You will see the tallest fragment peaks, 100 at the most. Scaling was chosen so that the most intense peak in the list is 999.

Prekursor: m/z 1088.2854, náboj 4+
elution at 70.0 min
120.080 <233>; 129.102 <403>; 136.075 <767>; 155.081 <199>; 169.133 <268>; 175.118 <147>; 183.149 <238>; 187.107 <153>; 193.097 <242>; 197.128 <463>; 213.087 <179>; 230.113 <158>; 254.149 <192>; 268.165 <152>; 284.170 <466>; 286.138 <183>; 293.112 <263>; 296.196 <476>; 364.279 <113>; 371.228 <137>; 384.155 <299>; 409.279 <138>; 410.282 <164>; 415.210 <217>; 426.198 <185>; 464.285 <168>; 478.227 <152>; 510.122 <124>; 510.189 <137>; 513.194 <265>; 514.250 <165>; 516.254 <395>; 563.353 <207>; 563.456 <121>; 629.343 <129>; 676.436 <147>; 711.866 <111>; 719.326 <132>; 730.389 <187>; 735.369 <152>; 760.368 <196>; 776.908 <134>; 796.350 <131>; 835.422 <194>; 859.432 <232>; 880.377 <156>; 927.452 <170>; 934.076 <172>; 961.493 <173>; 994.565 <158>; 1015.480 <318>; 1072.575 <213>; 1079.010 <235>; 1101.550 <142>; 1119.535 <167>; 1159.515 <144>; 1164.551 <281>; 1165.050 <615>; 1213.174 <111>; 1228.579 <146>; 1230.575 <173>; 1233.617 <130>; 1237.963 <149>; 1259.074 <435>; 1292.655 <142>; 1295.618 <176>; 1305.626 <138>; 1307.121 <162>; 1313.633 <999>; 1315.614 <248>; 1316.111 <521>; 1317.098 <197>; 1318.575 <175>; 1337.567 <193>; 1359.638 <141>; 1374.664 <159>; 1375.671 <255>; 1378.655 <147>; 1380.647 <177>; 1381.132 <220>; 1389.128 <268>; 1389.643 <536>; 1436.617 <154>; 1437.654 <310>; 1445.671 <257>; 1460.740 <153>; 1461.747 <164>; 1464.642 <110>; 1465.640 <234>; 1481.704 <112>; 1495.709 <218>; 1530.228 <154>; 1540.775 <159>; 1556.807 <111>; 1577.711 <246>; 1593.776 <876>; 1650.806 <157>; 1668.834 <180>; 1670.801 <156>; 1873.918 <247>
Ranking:
* GYYEQTGVGPLPVVLFNGMPFEREQLDPDELETITMHK, 90%
Mods: none
Elemental formula: C196H297N47O61S2
Calculated mass: 4349.1024 Da
Mass error: +2.3 ppm
Matched intensity: 41%
Cleavages seen: 15 of 37
Protein: UDP-glucose:glycoprotein glucosyltransferase 1 (UGGT1, Q9NYU2)
Organism: Homo sapiens
Measured neutral mass: 4349.112 Da
Residues the ladder does not order: G1-Y3, Q5-V14, N17-M19, P20-L26, P28-D29, E30-L31, H37-K38
Fragment annotation: {"Imm-F": 120.08, "y1-H2O": 129.10, "Imm-Y": 136.08, "a2": 193.10, "int VGP": 254.15, "int GPL": 268.17, "y2": 284.17, "int PVV": 296.20, "b3": 384.16, "int LPVV": 409.28, "y3": 415.21, "b4": 513.19, "y4": 516.25, "y5": 629.34, "y6": 730.39, "y7": 859.43, "b8-H2O": 880.38, "y9": 1101.55, "y19^2": 1164.55, "y19^2 13C": 1165.05, "y11-H2O": 1295.62, "y11": 1313.63, "y22^2": 1315.61, "y22^2 13C": 1316.11, "y23-NH3^2": 1380.65, "y23^2": 1389.13, "y24^2": 1445.67, "b14": 1460.74, "b26^2": 1461.75, "b15-NH3": 1556.81, "b18-H2O": 1873.92}

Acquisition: Sample source (organism): Homo sapiens. Conditions of this sample: clinical group: histologically normal; time: fetal; material: testis; extract: basic reversed-phase peptide fractionation; method: basic reversed-phase fractionation, LTQ Orbitrap Elite; fraction: 17. Peptides were produced with trypsin as the protease. Fragmentation type: HCD.